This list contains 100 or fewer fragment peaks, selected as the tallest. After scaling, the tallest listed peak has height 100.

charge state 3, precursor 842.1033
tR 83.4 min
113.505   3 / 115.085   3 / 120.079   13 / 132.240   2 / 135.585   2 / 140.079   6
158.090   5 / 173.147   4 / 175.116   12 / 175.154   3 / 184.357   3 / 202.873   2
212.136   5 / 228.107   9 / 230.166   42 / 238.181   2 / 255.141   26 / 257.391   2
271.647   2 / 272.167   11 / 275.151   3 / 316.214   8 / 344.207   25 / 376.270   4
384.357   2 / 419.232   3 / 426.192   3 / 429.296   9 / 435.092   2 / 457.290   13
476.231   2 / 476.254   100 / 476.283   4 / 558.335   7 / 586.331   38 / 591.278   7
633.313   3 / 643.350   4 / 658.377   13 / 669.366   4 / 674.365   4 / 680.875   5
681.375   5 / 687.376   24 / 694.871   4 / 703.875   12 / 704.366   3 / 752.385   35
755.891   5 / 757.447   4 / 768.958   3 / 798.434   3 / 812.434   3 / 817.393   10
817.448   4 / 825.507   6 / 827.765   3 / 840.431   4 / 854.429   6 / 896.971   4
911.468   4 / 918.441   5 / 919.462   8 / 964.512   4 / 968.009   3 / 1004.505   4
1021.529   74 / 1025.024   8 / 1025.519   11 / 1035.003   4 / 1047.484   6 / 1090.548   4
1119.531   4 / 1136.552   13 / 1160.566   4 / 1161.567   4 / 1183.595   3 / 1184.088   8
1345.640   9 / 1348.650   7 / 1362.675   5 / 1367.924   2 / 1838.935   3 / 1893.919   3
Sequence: [TMT6plex]-NLETPSC[Carbamidomethyl]K[TMT6plex]N[Deamidated]GFLLDGFPR
Estimated probability: 0.99
Calculated monoisotopic mass: 2523.3197 Da; Precursor mass error: -12.5 ppm; Share of listed intensity explained: 71%; Bonds covered: 14 of 17; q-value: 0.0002; Source protein: Adenylate kinase 2, mitochondrial (Ak2, Q9WTP6); Species: Mus musculus; Order not fixed by the main ion series: P5-K8
Fragment ions: 175.116 y1 +R; 272.167 y2 +P; 419.232 y3 +F; 476.254 y4 +G; 591.278 y5 +D; 704.366 y6 +L; 817.448 y7 +L; 964.512 y8 +F; 1021.529 y9 +G; 1136.552 y10 +N[Deamidated]; 919.462 y14^2; 344.207 b1 +[TMT6plex]-N; 457.290 b2 +L; 586.331 b3 +E; 687.376 b4 +T; 694.871 b8^2; 752.385 b9^2 +N[Deamidated]; 854.429 b11^2 +GF; 1025.024 b14^2 +LLD; 158.090 y1-NH3; 255.141 y2-NH3; 1004.505 y9-NH3; 1119.531 y10-NH3; 669.366 b4-H2O; 316.214 a1; 429.296 a2; 558.335 a3; 633.313 internal-C[Carbamidomethyl]K[TMT6plex]N[Deamidated]; 817.393 internal-PSC[Carbamidomethyl]K[TMT6plex]N[Deamidated]; 120.079 immonium F; 230.166 intact tag; 1025.519 b14^2 M+1

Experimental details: Source species: Mus musculus. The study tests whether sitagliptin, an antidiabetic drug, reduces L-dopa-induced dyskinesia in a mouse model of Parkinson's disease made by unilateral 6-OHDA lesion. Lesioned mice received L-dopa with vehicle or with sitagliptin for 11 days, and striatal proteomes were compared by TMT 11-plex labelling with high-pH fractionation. Sample conditions: run type: fraction series; material: striatum; mixed conditions: vehicle + L-dopa and sitagliptin + L-dopa; fraction: fraction 05. Protease for the digest: trypsin. Tandem mass spectra were obtained on Orbitrap Exploris 240 by means of HCD fragmentation.